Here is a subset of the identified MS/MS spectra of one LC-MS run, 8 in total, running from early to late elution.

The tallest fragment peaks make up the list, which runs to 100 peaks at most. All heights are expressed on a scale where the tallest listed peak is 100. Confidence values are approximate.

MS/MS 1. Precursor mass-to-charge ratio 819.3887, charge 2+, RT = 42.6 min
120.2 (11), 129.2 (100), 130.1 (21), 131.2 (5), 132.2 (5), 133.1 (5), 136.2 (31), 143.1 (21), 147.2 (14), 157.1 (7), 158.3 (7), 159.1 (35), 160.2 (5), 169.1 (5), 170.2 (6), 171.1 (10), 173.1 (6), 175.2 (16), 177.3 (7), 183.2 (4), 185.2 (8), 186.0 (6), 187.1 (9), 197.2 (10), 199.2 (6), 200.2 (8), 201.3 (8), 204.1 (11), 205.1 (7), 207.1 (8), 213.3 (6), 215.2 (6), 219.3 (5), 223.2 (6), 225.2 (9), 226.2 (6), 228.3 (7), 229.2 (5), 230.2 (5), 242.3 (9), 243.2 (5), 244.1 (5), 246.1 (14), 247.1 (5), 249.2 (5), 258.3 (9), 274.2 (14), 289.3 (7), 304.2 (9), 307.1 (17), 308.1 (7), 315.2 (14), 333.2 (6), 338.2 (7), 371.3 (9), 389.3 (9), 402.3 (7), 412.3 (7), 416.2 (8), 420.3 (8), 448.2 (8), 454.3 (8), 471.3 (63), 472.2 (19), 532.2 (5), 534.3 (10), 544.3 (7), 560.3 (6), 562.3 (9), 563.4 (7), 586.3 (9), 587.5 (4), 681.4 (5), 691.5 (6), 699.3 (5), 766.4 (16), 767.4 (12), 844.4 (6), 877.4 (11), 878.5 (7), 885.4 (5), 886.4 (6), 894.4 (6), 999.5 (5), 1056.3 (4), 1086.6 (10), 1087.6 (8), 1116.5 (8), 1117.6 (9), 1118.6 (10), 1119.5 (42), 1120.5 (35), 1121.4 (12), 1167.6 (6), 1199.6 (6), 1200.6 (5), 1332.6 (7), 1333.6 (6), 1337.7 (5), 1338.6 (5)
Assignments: 147.2 (y1) | 307.1 (y2) | 420.3 (y3) | 534.3 (y4) | 681.4 (y5) | 844.4 (y6) | 1120.5 (y8) | 242.3 (b2) | 389.3 (b3) | 129.2 (y1-H2O) | 289.3 (y2-H2O) | 402.3 (y3-H2O) | 225.2 (b2-NH3) | 371.3 (b3-H2O) | 1086.6 (b8-H2O) | 120.2 (imm F) | 136.2 (imm Y) | 1121.4 (y8 iso1)
Rank 1: IKFEEM(ox)YFNLC(cam)K (0.99)
Molecular formula: C75H112N16O21S2
Calculated monoisotopic mass: 1636.7629 Da
Precursor neutral mass: 1636.763 Da

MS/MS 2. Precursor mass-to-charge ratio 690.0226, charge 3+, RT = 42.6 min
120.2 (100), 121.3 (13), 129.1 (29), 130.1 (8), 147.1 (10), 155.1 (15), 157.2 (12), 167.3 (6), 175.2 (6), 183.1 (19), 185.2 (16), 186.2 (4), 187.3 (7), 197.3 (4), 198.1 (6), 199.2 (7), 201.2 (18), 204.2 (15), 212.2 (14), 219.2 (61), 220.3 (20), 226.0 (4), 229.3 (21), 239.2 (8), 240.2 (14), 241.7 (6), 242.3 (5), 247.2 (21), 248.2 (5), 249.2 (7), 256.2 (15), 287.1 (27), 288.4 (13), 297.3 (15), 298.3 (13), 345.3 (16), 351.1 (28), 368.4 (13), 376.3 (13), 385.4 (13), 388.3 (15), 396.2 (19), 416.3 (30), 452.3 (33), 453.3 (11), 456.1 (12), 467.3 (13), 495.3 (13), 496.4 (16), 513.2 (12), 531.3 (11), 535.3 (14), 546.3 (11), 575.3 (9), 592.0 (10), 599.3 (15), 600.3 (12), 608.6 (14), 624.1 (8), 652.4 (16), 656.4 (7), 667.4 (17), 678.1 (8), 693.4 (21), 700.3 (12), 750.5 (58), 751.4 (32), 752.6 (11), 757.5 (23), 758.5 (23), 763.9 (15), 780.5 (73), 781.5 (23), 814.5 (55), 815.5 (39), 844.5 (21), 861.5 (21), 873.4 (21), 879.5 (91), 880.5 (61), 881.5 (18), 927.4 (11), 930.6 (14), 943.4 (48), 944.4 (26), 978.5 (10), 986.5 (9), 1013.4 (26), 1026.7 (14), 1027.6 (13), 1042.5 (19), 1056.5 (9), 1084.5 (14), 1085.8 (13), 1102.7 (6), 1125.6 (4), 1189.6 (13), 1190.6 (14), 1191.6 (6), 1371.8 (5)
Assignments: 147.1 (y1) | 204.2 (y2) | 351.1 (y3) | 452.3 (y4) | 599.3 (y5) | 700.3 (y6) | 757.5 (y7) | 814.5 (y8) | 943.4 (y9) | 1042.5 (y10) | 1189.6 (y11) | 385.4 (b3) | 456.1 (b4) | 513.2 (b5) | 667.4 (b7) | 780.5 (b8) | 879.5 (b9) | 1026.7 (b10) | 1125.6 (b11) | 656.4 (b13++) | 239.2 (b2-H2O) | 240.2 (b2-NH3) | 495.3 (b5-H2O) | 496.4 (b5-NH3) | 861.5 (b9-H2O) | 129.1 (y1-H2O or b2++) | 120.2 (imm F) | 453.3 (y4 iso1) | 781.5 (b8 iso1) | 880.5 (b9 iso1) | 944.4 (y9 iso1)
Rank 1: KQQAGPGLVFVEGGTFTM(ox)GK (0.99)
Molecular formula: C92H146N24O28S
Calculated monoisotopic mass: 2067.0459 Da
Precursor neutral mass: 2067.046 Da

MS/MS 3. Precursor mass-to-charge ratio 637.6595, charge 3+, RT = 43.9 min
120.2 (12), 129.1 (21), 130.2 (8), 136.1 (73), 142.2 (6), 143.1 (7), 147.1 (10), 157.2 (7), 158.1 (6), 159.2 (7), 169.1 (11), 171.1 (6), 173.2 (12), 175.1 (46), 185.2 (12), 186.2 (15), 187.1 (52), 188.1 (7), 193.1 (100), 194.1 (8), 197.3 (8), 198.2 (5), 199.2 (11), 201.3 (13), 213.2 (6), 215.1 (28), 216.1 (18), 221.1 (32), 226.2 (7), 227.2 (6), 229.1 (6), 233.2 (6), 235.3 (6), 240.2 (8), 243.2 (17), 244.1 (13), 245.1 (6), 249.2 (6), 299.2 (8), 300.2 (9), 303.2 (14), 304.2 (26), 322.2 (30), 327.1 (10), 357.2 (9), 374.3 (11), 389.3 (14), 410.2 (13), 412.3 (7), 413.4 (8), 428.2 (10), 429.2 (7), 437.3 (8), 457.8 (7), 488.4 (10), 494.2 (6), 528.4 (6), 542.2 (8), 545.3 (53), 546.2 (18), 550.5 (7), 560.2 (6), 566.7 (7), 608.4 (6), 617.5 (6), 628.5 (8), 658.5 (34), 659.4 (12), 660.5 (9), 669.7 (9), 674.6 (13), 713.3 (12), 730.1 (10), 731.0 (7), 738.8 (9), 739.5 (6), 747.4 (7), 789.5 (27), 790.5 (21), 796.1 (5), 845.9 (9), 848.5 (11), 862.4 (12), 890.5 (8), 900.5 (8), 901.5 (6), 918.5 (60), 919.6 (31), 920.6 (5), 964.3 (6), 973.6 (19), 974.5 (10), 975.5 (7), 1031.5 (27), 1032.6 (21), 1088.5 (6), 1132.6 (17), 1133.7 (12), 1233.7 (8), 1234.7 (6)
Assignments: 175.1 (y1) | 303.2 (y2) | 374.3 (y3) | 545.3 (y5) | 658.5 (y6) | 789.5 (y7) | 918.5 (y8) | 1031.5 (y9) | 1132.6 (y10) | 1233.7 (y11) | 617.5 (y11++) | 674.6 (y12++) | 738.8 (y13++) | 845.9 (y15++) | 221.1 (b2) | 322.2 (b3) | 157.2 (y1-H2O) | 357.2 (y3-NH3) | 900.5 (y8-H2O) | 304.2 (b3-H2O) | 862.4 (b8-H2O) | 193.1 (a2) | 488.4 (y4 or b9-H2O++) | 136.1 (imm Y) | 546.2 (y5 iso1) | 659.4 (y6 iso1) | 919.6 (y8 iso1) | 1032.6 (y9 iso1) | 1133.7 (y10 iso1) | 1234.7 (y11 iso1)
Rank 1: GYTLENTTIEMLGNAKR (0.99)
Molecular formula: C81H135N23O28S
Calculated monoisotopic mass: 1909.9568 Da
Precursor neutral mass: 1909.957 Da

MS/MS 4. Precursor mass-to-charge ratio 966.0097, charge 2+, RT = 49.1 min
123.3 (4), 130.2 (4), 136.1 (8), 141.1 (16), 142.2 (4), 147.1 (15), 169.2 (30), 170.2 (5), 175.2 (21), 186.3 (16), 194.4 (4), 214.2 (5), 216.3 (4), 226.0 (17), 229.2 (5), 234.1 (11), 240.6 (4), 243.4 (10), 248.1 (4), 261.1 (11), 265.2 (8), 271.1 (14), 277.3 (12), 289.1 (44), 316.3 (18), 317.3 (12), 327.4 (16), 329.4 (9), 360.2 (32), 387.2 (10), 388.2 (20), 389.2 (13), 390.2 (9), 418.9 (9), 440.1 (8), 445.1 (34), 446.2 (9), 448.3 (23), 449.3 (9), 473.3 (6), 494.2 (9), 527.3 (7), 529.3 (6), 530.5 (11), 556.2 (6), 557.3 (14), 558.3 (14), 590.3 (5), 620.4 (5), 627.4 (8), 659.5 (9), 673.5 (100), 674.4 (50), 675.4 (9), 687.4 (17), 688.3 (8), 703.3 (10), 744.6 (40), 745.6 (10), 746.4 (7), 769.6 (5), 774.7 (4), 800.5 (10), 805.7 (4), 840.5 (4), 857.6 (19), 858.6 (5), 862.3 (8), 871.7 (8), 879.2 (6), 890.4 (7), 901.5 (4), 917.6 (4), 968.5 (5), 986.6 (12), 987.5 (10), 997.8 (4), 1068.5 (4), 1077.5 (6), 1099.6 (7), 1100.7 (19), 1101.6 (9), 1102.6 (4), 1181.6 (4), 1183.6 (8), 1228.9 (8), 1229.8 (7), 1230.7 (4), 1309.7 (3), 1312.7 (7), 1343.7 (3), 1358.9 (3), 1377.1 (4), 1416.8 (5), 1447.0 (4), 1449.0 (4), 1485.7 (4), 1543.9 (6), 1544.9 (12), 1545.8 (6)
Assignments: 234.1 (y2) | 448.3 (y4) | 673.5 (y6) | 744.6 (y7) | 857.6 (y8) | 986.6 (y9) | 1099.6 (y10) | 1543.9 (y14) | 879.2 (y16++) | 175.2 (b2) | 289.1 (b3) | 388.2 (b4) | 556.2 (b6) | 703.3 (b7) | 130.2 (y1-NH3) | 840.5 (y8-NH3) | 968.5 (y9-H2O) | 1358.9 (y12-NH3) | 261.1 (a3) | 360.2 (a4) | 917.6 (a9) | 147.1 (a2 or y1) | 449.3 (y4 iso1) | 674.4 (y6 iso1) | 745.6 (y7 iso1) | 858.6 (y8 iso1)
Rank 1: SSNVPAFELEIAPQTISK (0.99)
Molecular formula: C86H139N21O29
Calculated monoisotopic mass: 1930.0048 Da
Precursor neutral mass: 1930.005 Da

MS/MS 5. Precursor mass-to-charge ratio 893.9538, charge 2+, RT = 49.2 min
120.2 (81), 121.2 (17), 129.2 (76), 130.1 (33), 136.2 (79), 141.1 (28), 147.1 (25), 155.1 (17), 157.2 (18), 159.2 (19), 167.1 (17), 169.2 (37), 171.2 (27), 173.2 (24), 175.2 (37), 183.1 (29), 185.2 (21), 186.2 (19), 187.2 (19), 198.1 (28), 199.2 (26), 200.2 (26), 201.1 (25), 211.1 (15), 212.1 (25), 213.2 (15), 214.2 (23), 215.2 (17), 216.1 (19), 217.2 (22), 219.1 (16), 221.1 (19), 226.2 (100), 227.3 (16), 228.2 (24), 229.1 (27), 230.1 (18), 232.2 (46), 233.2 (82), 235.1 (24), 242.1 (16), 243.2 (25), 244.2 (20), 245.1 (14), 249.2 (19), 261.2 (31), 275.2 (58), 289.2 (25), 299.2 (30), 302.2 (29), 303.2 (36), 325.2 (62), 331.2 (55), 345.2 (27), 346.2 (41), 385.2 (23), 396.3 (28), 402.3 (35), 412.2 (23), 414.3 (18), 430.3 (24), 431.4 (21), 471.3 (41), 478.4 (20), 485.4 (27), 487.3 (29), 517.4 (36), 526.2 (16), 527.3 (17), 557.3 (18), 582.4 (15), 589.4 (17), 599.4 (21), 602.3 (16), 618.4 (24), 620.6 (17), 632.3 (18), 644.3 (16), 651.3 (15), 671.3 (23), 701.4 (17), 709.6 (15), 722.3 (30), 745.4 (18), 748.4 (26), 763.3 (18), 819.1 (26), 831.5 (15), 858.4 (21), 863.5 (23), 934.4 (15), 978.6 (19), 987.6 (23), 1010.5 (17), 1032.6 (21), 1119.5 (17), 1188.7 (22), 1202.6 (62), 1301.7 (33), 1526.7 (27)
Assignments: 175.2 (y1) | 232.2 (y2) | 517.4 (y5) | 632.3 (y6) | 745.4 (y7) | 858.4 (y8) | 987.6 (y9) | 1202.6 (y11) | 1301.7 (y12) | 1526.7 (y14) | 261.2 (b2) | 157.2 (y1-H2O) | 214.2 (y2-H2O) | 243.2 (b2-H2O) | 120.2 (a1) | 233.2 (a2) | 557.3 (a5)
Rank 1: M(ox)IPQVSQEIIDLGDGR (0.99)
Molecular formula: C75H127N21O27S
Calculated monoisotopic mass: 1785.8931 Da
Source protein: Polyribonucleotide nucleotidyltransferase (pnp, A0AAC9CYT4)
Residues: 1-16
Precursor neutral mass: 1785.893 Da

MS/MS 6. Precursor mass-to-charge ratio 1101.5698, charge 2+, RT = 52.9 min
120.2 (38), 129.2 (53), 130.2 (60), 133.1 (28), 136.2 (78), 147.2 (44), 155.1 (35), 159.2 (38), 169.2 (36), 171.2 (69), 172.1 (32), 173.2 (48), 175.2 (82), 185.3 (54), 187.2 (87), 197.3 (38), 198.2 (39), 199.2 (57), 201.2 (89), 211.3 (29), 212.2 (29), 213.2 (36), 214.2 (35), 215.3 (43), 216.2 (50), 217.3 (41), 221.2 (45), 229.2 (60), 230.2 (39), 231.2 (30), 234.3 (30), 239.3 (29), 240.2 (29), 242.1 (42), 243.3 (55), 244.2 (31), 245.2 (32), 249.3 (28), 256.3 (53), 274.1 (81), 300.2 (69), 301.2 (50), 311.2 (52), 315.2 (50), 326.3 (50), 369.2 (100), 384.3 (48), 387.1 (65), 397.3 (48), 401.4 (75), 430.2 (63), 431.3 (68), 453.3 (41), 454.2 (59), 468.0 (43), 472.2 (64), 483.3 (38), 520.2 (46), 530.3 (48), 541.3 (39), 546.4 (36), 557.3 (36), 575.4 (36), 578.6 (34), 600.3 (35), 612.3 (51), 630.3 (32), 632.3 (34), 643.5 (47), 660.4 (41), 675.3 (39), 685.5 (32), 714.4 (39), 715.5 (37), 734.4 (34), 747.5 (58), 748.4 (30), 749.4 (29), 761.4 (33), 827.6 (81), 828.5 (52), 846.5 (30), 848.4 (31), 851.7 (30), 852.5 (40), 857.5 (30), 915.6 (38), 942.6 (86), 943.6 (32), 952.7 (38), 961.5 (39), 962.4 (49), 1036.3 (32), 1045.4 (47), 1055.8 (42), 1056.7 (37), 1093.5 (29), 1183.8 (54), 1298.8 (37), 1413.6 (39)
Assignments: 175.2 (y1) | 401.4 (y3) | 530.3 (y4) | 643.5 (y5) | 714.4 (y6) | 827.6 (y7) | 942.6 (y8) | 1055.8 (y9) | 1183.8 (y10) | 1298.8 (y11) | 171.2 (b2) | 300.2 (b3) | 660.4 (b6) | 369.2 (b4-H2O) | 1093.5 (parent-NH3++) | 828.5 (y7 iso1) | 943.6 (y8 iso1)
Rank 1: IGESIC(cam)EDDKLDLALEILR (0.99)
Molecular formula: C94H160N24O34S
Calculated monoisotopic mass: 2201.1249 Da
Source protein: Phosphoglycerate kinase (pgk, A0A444VWL8)
Residues: 233-251
Precursor neutral mass: 2201.125 Da

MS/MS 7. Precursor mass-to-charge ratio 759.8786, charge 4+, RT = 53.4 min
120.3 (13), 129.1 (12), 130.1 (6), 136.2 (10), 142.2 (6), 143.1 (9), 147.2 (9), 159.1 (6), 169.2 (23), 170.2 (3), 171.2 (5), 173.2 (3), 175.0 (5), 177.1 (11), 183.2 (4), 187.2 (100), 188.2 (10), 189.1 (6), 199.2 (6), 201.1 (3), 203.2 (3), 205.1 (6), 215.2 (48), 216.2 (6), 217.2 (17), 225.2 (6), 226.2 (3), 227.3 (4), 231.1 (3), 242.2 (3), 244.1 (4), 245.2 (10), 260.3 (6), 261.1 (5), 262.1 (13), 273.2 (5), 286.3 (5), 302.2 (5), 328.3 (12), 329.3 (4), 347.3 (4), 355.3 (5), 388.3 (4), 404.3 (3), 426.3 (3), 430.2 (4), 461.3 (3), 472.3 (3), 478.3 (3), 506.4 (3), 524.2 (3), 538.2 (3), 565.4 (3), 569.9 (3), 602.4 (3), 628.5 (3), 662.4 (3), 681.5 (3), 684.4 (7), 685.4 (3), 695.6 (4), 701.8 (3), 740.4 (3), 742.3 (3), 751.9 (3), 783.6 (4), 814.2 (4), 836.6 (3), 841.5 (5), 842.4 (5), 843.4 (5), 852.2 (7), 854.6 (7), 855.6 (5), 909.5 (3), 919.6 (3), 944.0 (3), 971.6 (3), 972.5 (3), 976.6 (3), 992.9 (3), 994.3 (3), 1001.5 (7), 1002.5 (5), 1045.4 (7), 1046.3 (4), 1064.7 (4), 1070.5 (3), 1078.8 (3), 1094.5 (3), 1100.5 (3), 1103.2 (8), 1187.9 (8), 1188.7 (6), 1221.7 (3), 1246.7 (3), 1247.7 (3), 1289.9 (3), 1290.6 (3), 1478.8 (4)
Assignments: 147.2 (y1) | 260.3 (y2) | 684.4 (y5) | 854.6 (y7) | 1478.8 (y12) | 783.6 (y13++) | 852.2 (y14++) | 1187.9 (y21++) | 215.2 (b2) | 328.3 (b3) | 1221.7 (b12) | 129.1 (y1-H2O) | 242.2 (y2-H2O) | 187.2 (a2) | 120.3 (imm F) | 136.2 (imm Y) | 685.4 (y5 iso1)
Rank 1: TILMGFGLDSDAIHSPNEHFGIFNYLK (0.99)
Molecular formula: C140H206N34O40S
Calculated monoisotopic mass: 3035.4851 Da
Source protein: Acetylornithine deacetylase/Succinyl-diaminopimelate desuccinylase (BB050_01256, A0A1G5B7J1)
Residues: 419-445
Precursor neutral mass: 3035.485 Da

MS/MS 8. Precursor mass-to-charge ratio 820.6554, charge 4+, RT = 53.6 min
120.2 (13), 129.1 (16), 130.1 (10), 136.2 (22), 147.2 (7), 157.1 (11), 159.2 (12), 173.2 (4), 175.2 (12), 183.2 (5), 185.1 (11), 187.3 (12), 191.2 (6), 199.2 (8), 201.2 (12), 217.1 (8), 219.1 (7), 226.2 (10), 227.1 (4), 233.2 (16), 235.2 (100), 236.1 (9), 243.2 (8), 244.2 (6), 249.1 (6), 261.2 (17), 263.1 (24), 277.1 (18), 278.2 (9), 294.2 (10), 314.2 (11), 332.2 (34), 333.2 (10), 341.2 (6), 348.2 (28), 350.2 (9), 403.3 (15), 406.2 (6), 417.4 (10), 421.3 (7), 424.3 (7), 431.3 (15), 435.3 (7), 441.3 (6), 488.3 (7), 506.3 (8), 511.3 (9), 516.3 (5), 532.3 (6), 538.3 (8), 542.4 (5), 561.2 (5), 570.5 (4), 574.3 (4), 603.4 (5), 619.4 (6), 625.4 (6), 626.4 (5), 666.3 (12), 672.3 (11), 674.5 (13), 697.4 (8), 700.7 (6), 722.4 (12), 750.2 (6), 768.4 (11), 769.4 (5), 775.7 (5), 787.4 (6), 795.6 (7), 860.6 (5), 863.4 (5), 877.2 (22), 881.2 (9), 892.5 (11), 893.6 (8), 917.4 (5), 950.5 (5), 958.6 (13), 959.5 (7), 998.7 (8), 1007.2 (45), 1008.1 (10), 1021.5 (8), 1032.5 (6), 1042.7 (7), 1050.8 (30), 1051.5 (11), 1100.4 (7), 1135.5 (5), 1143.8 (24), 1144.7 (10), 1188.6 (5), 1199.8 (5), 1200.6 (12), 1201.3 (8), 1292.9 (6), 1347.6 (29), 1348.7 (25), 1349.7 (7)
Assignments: 147.2 (y1) | 294.2 (y2) | 431.3 (y3) | 722.4 (y5) | 892.5 (y7) | 1021.5 (y8) | 511.3 (y8++) | 1347.6 (y11) | 674.5 (y11++) | 795.6 (y13++) | 877.2 (y14++) | 1007.2 (y16++) | 1050.8 (y17++) | 1143.8 (y19++) | 1200.6 (y20++) | 263.1 (b2) | 350.2 (b3) | 421.3 (b4) | 697.4 (b6) | 768.4 (b7) | 881.2 (b8) | 129.1 (y1-H2O) | 277.1 (y2-NH3) | 542.4 (y4-NH3) | 332.2 (b3-H2O) | 403.3 (b4-H2O) | 750.2 (b7-H2O) | 863.4 (b8-H2O) | 235.2 (a2) | 120.2 (imm F) | 136.2 (imm Y) | 769.4 (b7 iso1) | 893.6 (y7 iso1) | 1348.7 (y11 iso1)
Rank 1: DFSAFEAILSVSPYYNKPTQEGIYQHFK (0.99)
Molecular formula: C154H219N35O45
Calculated monoisotopic mass: 3278.5924 Da
Source protein: 4-hydroxy-tetrahydrodipicolinate synthase (dapA, A0ABY0LUX7)
Residues: 95-122
Precursor neutral mass: 3278.592 Da

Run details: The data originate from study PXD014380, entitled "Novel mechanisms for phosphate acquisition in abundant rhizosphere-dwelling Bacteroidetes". The sample material stems from Flavobacterium sp. 316. Experimental condition: strain: DSM2064 (UW101); treatment: phosphate replete; dose: 1.4 mM KH2PO4; medium: Minimal A medium with glucose. Protease used: trypsin. Spectra were acquired on Orbitrap Fusion ETD. Fragment tolerance: 0.5 m/z.